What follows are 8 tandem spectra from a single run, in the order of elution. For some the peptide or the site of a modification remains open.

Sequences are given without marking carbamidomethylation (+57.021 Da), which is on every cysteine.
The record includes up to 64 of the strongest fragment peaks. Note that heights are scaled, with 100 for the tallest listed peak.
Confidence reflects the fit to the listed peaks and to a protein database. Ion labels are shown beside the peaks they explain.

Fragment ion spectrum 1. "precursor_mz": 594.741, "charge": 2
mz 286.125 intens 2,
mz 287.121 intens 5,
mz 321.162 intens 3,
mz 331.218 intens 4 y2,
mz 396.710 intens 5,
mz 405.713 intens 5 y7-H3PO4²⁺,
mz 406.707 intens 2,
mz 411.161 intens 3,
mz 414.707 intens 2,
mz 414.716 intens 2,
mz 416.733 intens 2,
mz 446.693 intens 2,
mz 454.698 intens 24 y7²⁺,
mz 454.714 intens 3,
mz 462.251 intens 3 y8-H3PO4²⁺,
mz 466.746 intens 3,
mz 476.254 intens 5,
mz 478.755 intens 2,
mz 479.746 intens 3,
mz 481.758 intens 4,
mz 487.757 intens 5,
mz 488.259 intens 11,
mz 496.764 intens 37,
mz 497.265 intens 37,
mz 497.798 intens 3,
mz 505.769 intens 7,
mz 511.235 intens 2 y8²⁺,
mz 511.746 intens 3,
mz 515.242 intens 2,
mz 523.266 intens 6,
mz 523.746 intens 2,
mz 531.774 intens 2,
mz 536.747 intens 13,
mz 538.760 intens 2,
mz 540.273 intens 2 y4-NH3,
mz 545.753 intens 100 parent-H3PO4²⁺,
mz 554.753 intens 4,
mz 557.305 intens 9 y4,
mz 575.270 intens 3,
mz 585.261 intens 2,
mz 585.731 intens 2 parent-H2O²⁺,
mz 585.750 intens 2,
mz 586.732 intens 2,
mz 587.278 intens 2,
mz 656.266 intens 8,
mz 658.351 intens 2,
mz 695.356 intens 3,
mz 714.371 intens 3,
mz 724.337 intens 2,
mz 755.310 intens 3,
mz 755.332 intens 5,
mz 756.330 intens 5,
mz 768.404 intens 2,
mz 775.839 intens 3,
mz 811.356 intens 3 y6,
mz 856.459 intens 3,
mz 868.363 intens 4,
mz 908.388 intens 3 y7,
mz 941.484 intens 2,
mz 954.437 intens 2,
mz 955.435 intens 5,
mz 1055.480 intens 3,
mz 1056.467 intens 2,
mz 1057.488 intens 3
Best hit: S[Phospho]LPSS[Phospho]PERR 0.80; else S[Phospho]LPS[Phospho]SPERR 0.20
Organism: Homo sapiens

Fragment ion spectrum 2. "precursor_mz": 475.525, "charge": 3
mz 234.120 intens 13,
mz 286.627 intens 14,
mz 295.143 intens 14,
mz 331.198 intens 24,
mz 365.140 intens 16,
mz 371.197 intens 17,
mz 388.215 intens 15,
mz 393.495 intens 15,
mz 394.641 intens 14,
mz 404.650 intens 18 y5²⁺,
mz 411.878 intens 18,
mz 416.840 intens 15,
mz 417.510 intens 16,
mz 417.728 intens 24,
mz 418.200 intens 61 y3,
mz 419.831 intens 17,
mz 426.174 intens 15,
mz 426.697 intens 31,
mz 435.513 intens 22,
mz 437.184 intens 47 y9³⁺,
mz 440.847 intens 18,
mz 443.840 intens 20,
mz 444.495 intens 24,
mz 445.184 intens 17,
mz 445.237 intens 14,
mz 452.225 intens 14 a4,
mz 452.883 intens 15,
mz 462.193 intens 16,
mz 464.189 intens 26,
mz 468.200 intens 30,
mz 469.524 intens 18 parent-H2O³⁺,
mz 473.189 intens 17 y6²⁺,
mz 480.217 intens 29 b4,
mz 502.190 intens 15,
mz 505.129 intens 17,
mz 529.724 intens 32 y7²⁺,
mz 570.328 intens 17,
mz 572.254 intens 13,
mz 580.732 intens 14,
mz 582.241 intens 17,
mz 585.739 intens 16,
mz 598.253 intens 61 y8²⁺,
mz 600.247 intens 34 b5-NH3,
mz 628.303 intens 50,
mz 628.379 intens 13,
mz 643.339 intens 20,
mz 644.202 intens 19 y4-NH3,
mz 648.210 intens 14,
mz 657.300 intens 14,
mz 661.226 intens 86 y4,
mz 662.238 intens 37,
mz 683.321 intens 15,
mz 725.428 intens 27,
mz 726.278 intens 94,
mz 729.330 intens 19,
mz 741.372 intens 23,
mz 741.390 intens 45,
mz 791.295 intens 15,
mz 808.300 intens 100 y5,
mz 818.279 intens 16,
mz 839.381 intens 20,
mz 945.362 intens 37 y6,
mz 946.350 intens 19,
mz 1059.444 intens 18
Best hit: DNHLHFY[Phospho]QDR 0.99
Modifications: phosphorylation on Y7
Theoretical neutral mass: 1423.5670 Da
Matched intensity: 35%
Organism: Homo sapiens

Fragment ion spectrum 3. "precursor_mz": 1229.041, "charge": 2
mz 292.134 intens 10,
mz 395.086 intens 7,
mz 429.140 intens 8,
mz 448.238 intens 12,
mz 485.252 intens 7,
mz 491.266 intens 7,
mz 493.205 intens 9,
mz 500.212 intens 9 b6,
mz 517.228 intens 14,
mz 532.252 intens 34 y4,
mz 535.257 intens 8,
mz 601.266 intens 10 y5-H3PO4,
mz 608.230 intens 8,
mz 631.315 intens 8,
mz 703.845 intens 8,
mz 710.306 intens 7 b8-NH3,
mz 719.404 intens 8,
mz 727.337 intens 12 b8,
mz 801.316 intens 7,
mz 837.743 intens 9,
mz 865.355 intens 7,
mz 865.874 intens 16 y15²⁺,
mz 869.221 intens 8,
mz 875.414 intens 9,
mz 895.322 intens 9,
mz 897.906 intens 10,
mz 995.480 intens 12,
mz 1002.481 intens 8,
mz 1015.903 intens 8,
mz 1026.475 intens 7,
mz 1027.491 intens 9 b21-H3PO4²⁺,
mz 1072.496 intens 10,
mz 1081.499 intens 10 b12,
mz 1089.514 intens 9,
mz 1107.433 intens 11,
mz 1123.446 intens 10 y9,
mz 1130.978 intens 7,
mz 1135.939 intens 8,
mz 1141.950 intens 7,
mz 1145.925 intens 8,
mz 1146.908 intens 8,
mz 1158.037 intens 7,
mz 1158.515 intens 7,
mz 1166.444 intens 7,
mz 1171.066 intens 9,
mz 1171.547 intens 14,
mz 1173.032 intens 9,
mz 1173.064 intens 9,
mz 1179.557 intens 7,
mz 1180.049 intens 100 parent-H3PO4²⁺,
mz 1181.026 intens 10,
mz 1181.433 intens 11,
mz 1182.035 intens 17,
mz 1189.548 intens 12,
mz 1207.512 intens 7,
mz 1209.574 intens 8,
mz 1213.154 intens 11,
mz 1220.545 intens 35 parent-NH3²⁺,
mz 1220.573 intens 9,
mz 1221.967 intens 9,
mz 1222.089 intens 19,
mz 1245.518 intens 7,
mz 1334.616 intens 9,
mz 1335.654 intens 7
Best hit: ANEAGGQVGPEAPRPPETS[Phospho]PEMR 0.85
Modifications: phosphorylation on S19
Theoretical neutral mass: 2456.0792 Da
Matched intensity: 34%
Organism: Homo sapiens

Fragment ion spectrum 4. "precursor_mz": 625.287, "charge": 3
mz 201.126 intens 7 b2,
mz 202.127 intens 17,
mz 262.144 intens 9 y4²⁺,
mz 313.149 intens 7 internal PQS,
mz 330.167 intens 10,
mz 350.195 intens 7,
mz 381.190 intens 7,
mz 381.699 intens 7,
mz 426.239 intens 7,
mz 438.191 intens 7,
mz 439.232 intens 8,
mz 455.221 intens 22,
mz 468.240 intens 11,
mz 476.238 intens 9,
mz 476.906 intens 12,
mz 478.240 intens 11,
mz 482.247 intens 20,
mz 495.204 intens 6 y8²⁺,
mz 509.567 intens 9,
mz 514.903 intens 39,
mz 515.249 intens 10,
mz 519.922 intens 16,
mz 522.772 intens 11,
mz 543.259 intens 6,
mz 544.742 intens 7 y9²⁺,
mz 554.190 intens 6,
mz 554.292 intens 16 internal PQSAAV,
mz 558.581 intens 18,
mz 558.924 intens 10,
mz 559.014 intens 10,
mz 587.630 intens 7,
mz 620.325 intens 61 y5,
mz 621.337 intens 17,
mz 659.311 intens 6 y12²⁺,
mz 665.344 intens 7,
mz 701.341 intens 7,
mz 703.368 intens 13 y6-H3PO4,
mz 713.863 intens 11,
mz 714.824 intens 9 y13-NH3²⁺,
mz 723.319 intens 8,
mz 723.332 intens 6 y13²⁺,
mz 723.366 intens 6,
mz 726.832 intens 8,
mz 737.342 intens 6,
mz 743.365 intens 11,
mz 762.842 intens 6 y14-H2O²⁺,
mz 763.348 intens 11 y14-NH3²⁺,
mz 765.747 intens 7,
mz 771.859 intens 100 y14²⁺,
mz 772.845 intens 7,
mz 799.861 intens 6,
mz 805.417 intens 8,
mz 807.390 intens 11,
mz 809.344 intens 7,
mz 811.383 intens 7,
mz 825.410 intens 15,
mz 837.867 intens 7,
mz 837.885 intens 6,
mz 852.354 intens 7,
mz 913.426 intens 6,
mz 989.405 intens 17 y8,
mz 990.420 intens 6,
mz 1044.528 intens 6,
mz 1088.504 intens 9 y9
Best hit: LSMPQSAAVSTT[Phospho]PPHNR 0.80; else LSMPQSAAVS[Phospho]TTPPHNR 0.15
Organism: Homo sapiens

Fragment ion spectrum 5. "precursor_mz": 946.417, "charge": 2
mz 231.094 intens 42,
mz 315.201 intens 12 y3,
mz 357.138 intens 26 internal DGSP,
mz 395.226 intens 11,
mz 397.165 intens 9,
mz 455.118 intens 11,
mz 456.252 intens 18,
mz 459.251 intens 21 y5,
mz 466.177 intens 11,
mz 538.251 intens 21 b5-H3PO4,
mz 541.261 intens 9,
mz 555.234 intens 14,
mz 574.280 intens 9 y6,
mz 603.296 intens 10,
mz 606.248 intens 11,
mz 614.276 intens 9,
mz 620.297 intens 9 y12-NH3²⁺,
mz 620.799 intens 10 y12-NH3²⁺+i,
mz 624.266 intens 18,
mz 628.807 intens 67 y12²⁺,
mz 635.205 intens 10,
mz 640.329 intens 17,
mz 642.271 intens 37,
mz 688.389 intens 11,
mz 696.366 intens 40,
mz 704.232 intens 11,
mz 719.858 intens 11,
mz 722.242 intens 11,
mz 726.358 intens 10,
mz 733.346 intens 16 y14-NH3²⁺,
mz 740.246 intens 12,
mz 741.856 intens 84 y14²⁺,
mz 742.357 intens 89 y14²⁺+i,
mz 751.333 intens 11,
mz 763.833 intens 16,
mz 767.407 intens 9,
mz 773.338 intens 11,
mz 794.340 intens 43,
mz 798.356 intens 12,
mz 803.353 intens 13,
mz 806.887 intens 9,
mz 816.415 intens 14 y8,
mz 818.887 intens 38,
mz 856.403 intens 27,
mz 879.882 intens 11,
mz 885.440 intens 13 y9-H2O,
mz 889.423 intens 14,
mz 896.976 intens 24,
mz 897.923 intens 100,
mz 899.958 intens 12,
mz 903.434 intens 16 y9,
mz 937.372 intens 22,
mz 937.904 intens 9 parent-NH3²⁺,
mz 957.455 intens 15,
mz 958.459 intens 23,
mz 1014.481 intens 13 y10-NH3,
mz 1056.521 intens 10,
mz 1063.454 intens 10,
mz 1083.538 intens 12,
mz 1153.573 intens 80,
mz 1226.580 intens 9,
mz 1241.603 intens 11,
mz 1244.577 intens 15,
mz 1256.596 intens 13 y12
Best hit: S[Phospho]LEPEPQQSLEDGSPAK 0.90
Modifications: phosphorylation on S1
Theoretical neutral mass: 1890.8248 Da
Matched intensity: 33%
Organism: Homo sapiens

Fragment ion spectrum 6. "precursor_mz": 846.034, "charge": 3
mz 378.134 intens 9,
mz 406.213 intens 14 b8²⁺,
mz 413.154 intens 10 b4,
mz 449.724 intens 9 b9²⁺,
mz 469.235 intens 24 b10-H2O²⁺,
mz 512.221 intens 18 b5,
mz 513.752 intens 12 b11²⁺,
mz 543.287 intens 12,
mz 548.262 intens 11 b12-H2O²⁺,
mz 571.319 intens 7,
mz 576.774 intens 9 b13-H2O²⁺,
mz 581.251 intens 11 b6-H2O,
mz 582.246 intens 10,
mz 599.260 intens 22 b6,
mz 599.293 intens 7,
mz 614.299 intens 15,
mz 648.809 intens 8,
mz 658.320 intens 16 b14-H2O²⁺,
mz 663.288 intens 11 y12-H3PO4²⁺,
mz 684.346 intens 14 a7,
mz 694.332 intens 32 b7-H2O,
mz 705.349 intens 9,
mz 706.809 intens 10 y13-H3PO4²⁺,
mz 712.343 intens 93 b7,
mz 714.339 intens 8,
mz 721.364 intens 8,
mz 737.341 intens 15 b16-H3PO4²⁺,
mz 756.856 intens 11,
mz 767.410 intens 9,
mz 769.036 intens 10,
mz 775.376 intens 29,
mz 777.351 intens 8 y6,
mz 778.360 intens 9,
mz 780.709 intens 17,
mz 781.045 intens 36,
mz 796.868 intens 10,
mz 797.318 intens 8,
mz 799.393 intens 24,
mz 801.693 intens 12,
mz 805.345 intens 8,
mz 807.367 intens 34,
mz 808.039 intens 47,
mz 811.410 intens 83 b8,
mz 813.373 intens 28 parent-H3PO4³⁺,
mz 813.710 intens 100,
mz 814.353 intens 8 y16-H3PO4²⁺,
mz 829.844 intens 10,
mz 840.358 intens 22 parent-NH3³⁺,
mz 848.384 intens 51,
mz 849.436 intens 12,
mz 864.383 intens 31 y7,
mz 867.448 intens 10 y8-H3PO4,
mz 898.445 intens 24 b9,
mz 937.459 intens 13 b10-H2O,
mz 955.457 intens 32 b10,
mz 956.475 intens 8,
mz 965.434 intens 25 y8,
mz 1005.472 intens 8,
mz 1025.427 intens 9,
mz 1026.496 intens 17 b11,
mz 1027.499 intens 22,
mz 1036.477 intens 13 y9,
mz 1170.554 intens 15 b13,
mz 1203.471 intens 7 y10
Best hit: HGSMVSLVSGASGYS[Phospho]ATSTSS[Phospho]FKK 0.45; else HGSMVSLVSGASGYS[Phospho]ATSTS[Phospho]SFKK 0.35; else HGSMVSLVSGASGYS[Phospho]ATST[Phospho]SSFKK 0.10
Organism: Homo sapiens

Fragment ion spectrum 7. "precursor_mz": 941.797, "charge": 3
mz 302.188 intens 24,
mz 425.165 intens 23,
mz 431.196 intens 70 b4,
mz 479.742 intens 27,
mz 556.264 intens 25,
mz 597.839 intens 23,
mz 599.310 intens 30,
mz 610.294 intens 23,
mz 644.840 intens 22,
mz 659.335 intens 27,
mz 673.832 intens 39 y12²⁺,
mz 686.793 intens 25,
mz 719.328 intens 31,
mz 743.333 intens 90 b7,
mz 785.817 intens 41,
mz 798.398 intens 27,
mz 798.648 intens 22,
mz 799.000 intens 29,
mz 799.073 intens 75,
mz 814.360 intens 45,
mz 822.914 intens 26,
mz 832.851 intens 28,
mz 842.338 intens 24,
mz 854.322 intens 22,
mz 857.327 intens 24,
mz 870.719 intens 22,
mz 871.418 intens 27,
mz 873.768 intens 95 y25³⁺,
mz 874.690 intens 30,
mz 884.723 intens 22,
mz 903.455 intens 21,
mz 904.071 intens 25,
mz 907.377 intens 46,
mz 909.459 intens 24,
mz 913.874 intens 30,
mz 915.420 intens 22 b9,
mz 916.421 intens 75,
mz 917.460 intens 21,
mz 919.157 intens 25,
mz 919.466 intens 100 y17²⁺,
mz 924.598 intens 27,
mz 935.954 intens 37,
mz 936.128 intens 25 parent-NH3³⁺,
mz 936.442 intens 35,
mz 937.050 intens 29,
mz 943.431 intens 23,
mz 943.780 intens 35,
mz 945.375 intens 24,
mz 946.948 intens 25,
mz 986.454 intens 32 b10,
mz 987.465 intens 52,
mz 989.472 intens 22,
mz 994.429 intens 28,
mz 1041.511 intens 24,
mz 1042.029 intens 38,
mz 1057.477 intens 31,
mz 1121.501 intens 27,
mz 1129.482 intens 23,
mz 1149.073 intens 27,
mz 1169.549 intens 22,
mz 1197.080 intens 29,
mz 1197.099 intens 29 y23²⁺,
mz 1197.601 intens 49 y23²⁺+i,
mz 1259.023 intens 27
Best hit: GFPEPSQATAPPPTVPTRPS[Phospho]PGAIQSR 0.40; else GFPEPSQATAPPPTVPTRPSPGAIQS[Phospho]R 0.15

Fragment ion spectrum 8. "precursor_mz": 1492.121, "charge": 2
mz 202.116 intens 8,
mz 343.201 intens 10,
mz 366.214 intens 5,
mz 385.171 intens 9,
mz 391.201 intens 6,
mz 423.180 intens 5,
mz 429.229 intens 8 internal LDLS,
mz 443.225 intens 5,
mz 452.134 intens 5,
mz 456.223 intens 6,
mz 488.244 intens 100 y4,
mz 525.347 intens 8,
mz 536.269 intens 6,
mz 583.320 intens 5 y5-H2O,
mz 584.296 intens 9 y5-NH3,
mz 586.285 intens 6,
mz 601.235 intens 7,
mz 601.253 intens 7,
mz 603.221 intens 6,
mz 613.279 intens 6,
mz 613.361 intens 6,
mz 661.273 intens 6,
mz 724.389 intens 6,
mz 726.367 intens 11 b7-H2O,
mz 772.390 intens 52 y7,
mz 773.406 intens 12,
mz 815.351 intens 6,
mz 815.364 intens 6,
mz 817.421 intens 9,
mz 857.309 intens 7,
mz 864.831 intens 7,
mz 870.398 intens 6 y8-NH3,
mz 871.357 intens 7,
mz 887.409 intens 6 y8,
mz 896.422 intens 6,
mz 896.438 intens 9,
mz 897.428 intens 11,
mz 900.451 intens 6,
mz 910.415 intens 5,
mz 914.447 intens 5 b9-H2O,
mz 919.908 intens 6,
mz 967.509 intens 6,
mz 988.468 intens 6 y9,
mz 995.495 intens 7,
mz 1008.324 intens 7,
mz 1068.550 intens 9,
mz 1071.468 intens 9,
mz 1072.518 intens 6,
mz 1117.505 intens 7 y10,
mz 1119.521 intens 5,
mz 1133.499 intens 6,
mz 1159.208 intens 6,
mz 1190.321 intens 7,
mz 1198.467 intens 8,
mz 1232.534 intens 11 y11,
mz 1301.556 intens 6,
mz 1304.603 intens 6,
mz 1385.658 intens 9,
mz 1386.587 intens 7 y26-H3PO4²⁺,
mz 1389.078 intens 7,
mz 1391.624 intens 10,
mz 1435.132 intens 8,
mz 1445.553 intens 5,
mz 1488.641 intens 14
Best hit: LLDLSDSTSVAS[Phospho]FPS[Phospho]ADETDGNLPESR 0.15; else LLDLSDSTS[Phospho]VAS[Phospho]FPSADETDGNLPESR 0.15; else LLDLSDSTS[Phospho]VASFPS[Phospho]ADETDGNLPESR 0.10; else LLDLS[Phospho]DSTSVAS[Phospho]FPSADETDGNLPESR 0.10

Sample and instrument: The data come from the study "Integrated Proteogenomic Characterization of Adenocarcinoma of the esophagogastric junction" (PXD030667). Organism(s): Homo sapiens. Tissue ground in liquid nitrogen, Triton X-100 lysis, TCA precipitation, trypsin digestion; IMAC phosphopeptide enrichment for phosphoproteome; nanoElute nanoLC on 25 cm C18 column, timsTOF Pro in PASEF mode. The protease used was trypsin.